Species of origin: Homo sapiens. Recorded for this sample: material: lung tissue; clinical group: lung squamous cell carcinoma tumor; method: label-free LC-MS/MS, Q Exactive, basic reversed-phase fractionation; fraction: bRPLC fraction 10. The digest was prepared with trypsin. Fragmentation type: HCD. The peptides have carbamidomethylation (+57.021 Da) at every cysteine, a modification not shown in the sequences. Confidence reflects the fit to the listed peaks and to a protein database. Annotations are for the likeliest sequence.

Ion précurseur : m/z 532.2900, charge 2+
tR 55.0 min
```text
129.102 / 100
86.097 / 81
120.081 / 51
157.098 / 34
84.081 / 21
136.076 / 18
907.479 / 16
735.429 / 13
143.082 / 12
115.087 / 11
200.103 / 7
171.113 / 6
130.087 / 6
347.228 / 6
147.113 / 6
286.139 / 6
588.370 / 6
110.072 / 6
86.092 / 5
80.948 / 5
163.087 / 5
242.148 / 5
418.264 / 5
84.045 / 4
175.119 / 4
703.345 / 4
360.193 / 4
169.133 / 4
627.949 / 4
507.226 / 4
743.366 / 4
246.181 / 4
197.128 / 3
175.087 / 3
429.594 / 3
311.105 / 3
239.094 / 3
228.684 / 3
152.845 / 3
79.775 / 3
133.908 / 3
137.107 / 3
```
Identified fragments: y1 +K = 147.113 | y2 +V = 246.181 | y3 +T = 347.228 | y4 +A = 418.264 | y6 +GL = 588.370 | y7 +F = 735.429 | y9 +GD = 907.479 | b1 +[+43.0058]-I = 157.098 | y1-17 = 130.087 | a1 = 129.102 | internal GL = 171.113 | internal GLA = 242.148 | K-17 immonium = 84.081 | L/I immonium = 86.097 | F immonium = 120.081
Best match: [+43.0058]-IGDFGLATVK
Est. probability: 0.90
Modifications: carbamylation on the N-terminus | Calculated mass: 1062.5710 Da | Precursor neutral mass: 1062.565 Da